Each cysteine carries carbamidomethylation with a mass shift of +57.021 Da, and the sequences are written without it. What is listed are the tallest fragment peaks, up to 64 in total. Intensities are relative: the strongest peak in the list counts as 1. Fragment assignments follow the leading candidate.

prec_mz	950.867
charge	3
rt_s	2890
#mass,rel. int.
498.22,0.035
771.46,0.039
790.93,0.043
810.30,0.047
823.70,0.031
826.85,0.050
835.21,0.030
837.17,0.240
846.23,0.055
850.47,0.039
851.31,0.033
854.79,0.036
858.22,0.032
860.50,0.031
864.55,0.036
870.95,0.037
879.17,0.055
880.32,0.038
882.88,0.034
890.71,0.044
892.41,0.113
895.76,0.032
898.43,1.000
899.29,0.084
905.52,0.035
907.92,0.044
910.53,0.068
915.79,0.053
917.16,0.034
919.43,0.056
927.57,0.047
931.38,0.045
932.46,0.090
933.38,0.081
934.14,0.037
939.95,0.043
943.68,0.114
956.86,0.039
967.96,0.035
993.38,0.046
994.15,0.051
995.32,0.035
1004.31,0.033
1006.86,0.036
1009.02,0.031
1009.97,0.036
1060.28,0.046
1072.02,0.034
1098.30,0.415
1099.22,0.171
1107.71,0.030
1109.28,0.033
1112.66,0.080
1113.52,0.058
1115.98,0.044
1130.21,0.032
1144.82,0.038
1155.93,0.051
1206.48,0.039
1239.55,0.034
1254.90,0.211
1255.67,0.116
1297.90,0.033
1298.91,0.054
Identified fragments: y24 3+ = 837.17, y26-H2O 3+ = 892.41, y26 3+ = 898.43, y7 = 932.46, y18 2+ = 943.68, y21 2+ = 1098.30, y24 2+ or y11 = 1254.90
Shortlist:
1. ASPSPTDPIVPAVPIGPPPAGFRDILLR, 90%
Bond coverage: 5 of 27
Protein: Pyruvate carboxylase (PC, A0A5F5PVH8)
Species: Equus caballus
Neutral mass: 2849.579 Da

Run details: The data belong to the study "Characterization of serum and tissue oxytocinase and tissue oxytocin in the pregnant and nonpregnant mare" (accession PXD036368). The material is from Equus caballus. The digesting enzyme was trypsin. The instrument was Orbitrap Fusion. Low-resolution MS/MS; allow 0.5 m/z on fragment masses.